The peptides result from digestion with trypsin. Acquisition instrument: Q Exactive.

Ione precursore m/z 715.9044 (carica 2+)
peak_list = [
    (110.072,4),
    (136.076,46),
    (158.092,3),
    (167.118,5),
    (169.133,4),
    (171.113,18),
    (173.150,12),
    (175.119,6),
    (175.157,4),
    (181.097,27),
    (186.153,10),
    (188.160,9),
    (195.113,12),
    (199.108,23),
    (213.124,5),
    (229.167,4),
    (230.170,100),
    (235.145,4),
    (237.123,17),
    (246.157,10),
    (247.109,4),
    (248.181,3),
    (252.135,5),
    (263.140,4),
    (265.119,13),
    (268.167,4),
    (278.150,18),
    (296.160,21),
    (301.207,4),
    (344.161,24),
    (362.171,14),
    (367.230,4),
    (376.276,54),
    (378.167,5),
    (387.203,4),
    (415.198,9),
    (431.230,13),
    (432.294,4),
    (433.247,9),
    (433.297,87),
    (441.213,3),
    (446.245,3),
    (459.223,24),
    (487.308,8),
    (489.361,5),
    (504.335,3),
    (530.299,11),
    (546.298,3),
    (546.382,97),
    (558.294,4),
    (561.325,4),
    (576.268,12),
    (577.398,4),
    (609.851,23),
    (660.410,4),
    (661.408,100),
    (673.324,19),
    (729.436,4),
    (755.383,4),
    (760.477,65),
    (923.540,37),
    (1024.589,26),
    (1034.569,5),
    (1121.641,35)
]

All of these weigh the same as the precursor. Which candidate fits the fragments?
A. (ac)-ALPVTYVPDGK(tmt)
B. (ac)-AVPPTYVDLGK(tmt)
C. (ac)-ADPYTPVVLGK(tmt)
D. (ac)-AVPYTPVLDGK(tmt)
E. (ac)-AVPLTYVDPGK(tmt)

Selected: B, (ac)-AVPPTYVDLGK(tmt). Matched ions (b and y): 2 for A, 11 for B, 3 for C, 8 for D and 6 for E.

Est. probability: 99%
Annotated peaks: 136.076 -> imm Y | 171.113 -> LG internal | 181.097 -> PT-H2O internal | 195.113 -> b2-H2O | 199.108 -> PT internal | 213.124 -> b2 | 230.170 -> intact tag | 235.145 -> YV-CO internal | 237.123 -> TY-CO internal | 247.109 -> TY-H2O internal | 263.140 -> YV internal | 265.119 -> TY internal | 278.150 -> PPT-H2O internal | 296.160 -> PPT internal | 344.161 -> PTY-H2O internal | 362.171 -> PTY internal | 376.276 -> y1 | 378.167 -> YVD internal | 433.297 -> y2 | 459.223 -> PPTY internal | 546.382 -> y3 | 558.294 -> PPTYV internal | 561.325 -> y8 2+ | 576.268 -> PTYVD internal | 609.851 -> y9 2+ | 661.408 -> y4 | 673.324 -> PPTYVD internal | 760.477 -> y5 | 923.540 -> y6 | 1024.589 -> y7 | 1121.641 -> y8